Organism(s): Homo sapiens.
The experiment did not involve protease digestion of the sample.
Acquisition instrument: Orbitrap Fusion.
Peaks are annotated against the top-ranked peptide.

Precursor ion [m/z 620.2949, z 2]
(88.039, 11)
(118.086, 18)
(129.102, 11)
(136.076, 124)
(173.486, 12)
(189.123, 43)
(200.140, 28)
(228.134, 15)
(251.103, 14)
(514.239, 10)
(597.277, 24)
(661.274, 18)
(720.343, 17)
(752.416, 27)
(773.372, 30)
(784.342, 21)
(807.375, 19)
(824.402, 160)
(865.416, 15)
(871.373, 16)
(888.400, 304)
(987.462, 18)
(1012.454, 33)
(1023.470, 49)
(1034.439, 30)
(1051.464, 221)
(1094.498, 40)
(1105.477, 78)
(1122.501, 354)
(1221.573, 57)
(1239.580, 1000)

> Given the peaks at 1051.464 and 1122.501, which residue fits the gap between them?
Spacing 71.037 -> alanine (A), residue mass 71.037.

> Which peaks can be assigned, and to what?
118.086 -> y1 +V | 189.123 -> y2 +A | 865.416 -> y8 | 1012.454 -> y9 +M[Oxidation] | 228.134 -> b2 +NL | 773.372 -> b7 | 888.400 -> b8 +D | 1051.464 -> b9 +Y | 1122.501 -> b10 +A | 824.402 -> b8-CH4SO | 871.373 -> b8-NH3 | 987.462 -> b9-CH4SO | 1034.439 -> b9-NH3 | 1105.477 -> b10-NH3 | 200.140 -> a2 | 1023.470 -> a9 | 1239.580 -> p | 88.039 -> immonium D | 136.076 -> immonium Y

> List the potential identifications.
NLM[Oxidation]RNGADYAV
Assignment confidence: near certain

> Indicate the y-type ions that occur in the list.
y1, y2, y8 and y9.

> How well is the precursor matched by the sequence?
Calc. m/z 620.2930, error +3.1 ppm.

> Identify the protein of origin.
Deoxyhypusine synthase (DHPS, P49366), residues 294 to 304.